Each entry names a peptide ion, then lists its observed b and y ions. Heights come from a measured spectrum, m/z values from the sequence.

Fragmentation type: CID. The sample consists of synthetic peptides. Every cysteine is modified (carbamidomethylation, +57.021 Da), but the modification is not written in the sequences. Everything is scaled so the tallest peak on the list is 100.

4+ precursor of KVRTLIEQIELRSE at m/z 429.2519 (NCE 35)
148.060 1 y1
196.100 1 y3^2+
200.139 1 b5^3+
228.171 1 b2
235.092 1 y2
237.834 1 b6^3+
243.163 1 b4^2+
252.642 2 y4^2+
280.848 1 b7^3+
299.705 1 b5^2+
317.164 3 y5^2+
323.534 6 b8^3+
356.247 2 b6^2+
361.229 7 b9^3+
373.706 4 y6^2+
384.272 1 b3
391.194 4 y3
404.243 27 b10^3+
420.769 5 b7^2+
437.735 1 y7^2+
441.938 1 b11^3+
484.798 100 b8^2+
485.319 100 b4
493.972 3 b12^3+
496.279 1 y12^3+
504.278 34 y4
522.982 2 b13^3+
529.302 1 y13^3+
541.340 27 b9^2+
558.798 1 y9^2+
598.404 1 b5
605.861 8 b10^2+
615.340 6 y10^2+
633.320 25 y5
662.403 1 b11^2+
665.864 1 y11^2+
711.488 1 b6
740.454 1 b12^2+
746.404 1 y6
840.530 1 b7
968.589 1 b8

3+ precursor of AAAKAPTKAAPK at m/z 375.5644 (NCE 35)
143.081 14 b2
147.113 8 y1
158.105 1 y3^2+
193.624 1 y4^2+
207.129 1 b5^2+
214.119 2 b3
244.166 8 y2
255.655 2 b6^2+
257.671 3 y5^2+
306.179 3 b7^2+
308.195 5 y6^2+
315.203 5 y3
342.214 7 b4
356.721 40 y7^2+
386.240 13 y4
392.240 8 y8^2+
413.251 4 b5
441.264 14 b10^2+
456.287 20 y9^2+
489.790 22 b11^2+
491.806 100 y10^2+
510.303 4 b6
514.335 8 y5
527.324 19 y11^2+
611.351 3 b7
615.382 2 y6
712.435 3 y7
739.446 2 b8
783.472 2 y8
881.520 1 b10

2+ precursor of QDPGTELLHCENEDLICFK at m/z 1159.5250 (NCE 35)
341.146 1 b3
398.167 1 b4
454.212 3 y3
496.246 1 b9^2+
499.215 1 b5
567.296 2 y4
576.261 1 b10^2+
584.271 1 y9^2+
628.257 1 b6
640.782 1 b11^2+
664.286 1 y10^2+
680.380 6 y5
732.816 1 y11^2+
741.341 1 b7
762.325 1 b13^2+
789.358 1 y12^2+
795.407 2 y6
845.900 2 y13^2+
854.425 1 b8
876.381 1 b15^2+
910.421 1 y14^2+
924.450 1 y7
932.923 1 b16^2+
960.945 1 y15^2+
989.456 1 y16^2+
991.484 1 b9
1012.938 1 b17^2+
1037.982 100 y17^2+
1038.492 33 y8
1086.472 2 b18^2+
1095.496 1 y18^2+
1151.515 2 b10
1167.535 1 y9
1280.558 1 b11
1327.566 6 y10
1394.600 1 b12
1464.625 9 y11
1523.643 1 b13
1577.709 3 y12
1638.670 1 b14
1690.793 1 y13
1751.754 1 b15
1819.835 1 y14
1864.838 1 b16
1920.883 1 y15